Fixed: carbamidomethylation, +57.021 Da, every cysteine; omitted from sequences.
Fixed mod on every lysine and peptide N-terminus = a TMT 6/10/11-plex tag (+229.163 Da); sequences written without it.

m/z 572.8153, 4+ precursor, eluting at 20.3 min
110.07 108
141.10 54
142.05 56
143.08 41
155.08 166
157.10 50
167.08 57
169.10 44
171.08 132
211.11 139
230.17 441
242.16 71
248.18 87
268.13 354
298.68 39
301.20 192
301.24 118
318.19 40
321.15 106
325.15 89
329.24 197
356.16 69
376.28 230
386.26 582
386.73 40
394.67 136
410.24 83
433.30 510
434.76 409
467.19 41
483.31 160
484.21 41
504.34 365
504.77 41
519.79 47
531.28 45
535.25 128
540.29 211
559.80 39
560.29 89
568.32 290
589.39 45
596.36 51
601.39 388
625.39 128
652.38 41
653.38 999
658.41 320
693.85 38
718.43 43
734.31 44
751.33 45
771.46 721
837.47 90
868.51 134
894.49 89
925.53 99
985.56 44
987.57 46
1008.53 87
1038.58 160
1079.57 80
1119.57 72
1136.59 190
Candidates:
* TGPP(+15.99)GPSGISGPP(+15.99)GPP(+15.99)GPAGK | moderate
Marked peaks: 376.28 y1, 433.30 y2, 504.34 y3, 601.39 y4, 301.20 y4 2+, 658.41 y5, 771.46 y6, 868.51 y7, 434.76 y7 2+, 925.53 y8, 1038.58 y9, 519.79 y9 2+, 568.32 y10 2+, 268.13 int GPP(+15.99), 325.15 int GPP(+15.99)G, 535.25 int PP(+15.99)GPP(+15.99)G, 230.17 whole tag

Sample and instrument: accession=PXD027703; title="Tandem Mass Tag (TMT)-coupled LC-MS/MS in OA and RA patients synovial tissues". Source species: Homo sapiens. Recorded for this sample: run type: fraction series; material: synovial tissue; mixed groups: rheumatoid arthritis pools and osteoarthritis pools; extract: high pH reversed-phase peptide fraction. Proteolysis: trypsin. Instrument and fragmentation method: Q Exactive, HCD.